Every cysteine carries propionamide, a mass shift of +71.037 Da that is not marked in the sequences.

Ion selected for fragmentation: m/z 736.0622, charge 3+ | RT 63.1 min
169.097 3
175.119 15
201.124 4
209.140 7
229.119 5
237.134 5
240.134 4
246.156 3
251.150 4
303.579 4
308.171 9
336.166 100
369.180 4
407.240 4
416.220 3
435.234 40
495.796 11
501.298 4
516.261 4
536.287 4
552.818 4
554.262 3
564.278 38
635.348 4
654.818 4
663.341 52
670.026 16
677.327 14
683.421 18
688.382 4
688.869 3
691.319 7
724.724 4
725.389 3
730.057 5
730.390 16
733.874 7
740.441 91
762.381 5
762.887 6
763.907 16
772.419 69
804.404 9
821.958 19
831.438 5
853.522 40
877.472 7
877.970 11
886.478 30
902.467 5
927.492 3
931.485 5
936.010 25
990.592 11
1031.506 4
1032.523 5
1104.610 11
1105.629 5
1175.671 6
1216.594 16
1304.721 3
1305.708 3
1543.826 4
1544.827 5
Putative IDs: {"(fo)-GIHVEVPAAEANHLGPLQVAR": 0.80, "none of these": 0.20}
Neutral mass: 2205.165 Da
Ion assignments:
m/z 169.097: PA internal
m/z 175.119: y(1)
m/z 201.124: VE-28 internal
m/z 209.140: HV-28 internal
m/z 229.119: VE internal
m/z 237.134: HV internal
m/z 240.134: PAA internal
m/z 246.156: y(2)
m/z 251.150: IH internal
m/z 308.171: a(3)
m/z 336.166: b(3)
m/z 369.180: PAAE internal
m/z 407.240: a(4)
m/z 416.220: b(8)^2
m/z 435.234: b(4)
m/z 495.796: y(9)^2
m/z 516.261: b(10)^2
m/z 552.818: y(10)^2
m/z 564.278: b(5)
m/z 635.348: a(6)
m/z 663.341: b(6)
m/z 670.026: y(19)^3
m/z 677.327: b(13)^2
m/z 683.421: y(6)
m/z 688.382: y(13)^2
m/z 730.057: precursor-18^3
m/z 730.390: precursor-17^3
m/z 733.874: b(14)^2
m/z 740.441: y(7)
m/z 762.381: b(15)^2
m/z 762.887: b(15)^2 13C
m/z 763.907: y(15)-17^2
m/z 772.419: y(15)^2
m/z 821.958: y(16)^2
m/z 831.438: b(8)
m/z 853.522: y(8)
m/z 877.472: y(17)-18^2
m/z 877.970: y(17)-17^2
m/z 886.478: y(17)^2
m/z 902.467: b(9)
m/z 927.492: y(18)-17^2
m/z 931.485: b(18)^2
m/z 936.010: y(18)^2
m/z 990.592: y(9)
m/z 1031.506: b(10)
m/z 1104.610: y(10)
m/z 1175.671: y(11)
m/z 1216.594: b(12)
m/z 1304.721: y(12)
m/z 1543.826: y(15)
m/z 1544.827: y(15) 13C

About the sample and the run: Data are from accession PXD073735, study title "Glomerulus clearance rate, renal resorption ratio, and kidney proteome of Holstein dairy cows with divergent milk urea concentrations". The sample under study is from Bos taurus. Experimental condition: strain: German Holstein; material: kidney cortex and medulla; medium: total mixed ration, 15% crude protein. Digestion of the proteins employed trypsin. Spectrometer: Q Exactive HF.